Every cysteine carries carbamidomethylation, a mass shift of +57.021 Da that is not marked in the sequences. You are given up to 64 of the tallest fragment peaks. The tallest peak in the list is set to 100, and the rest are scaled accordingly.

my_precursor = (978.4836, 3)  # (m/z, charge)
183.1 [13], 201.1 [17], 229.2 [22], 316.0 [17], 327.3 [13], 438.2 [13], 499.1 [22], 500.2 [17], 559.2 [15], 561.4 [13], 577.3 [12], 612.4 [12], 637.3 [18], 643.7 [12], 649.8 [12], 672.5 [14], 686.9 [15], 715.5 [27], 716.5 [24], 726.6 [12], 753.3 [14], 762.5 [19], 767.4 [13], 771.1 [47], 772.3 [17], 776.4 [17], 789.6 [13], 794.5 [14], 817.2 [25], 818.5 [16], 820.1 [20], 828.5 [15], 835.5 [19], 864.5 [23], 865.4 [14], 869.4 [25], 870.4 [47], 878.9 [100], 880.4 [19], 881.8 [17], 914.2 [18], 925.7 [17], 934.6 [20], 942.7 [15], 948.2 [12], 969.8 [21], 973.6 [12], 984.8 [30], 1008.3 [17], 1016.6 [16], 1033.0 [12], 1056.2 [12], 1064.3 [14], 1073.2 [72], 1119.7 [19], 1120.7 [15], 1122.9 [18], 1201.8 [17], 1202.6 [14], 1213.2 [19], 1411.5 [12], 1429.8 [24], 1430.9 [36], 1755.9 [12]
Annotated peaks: 201.1 a2 | 229.2 b2 | 316.0 b3 | 499.1 y4 | 561.4 a6 | 612.4 y5 | 715.5 y12^2 | 753.3 b14^2 | 835.5 y7-18 | 878.9 y15^2 | 1016.6 y17^2 | 1073.2 y18^2 | 1119.7 y9 | 1120.7 y9 isotope | 1122.9 y19^2 | 1201.8 y21^2 | 1429.8 y12 | 1755.9 y15
Suggested sequence: IDSESGTVIM(ox)EPTQPNVHEQLINHTK 0.90
Modified residues: oxidation on M10 | Calculated monoisotopic mass: 2932.4237 Da | Error: +1.8 ppm | Intensity explained: 35% | Backbone bonds with an ion: 11 of 25 | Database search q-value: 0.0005 | Neutral mass: 2932.429 Da

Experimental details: This one is from Arabidopsis thaliana. The sample: treatment: CLE45 peptide; material: seedlings; dose: 20 nM; time: 2 h treatment; extract: anti-GFP immunoprecipitate, MAKR5 gel band 60-100 kDa. The sample was digested using trypsin. Analysis was carried out on Orbitrap Fusion. Expect fragment mass errors of up to 0.5 m/z.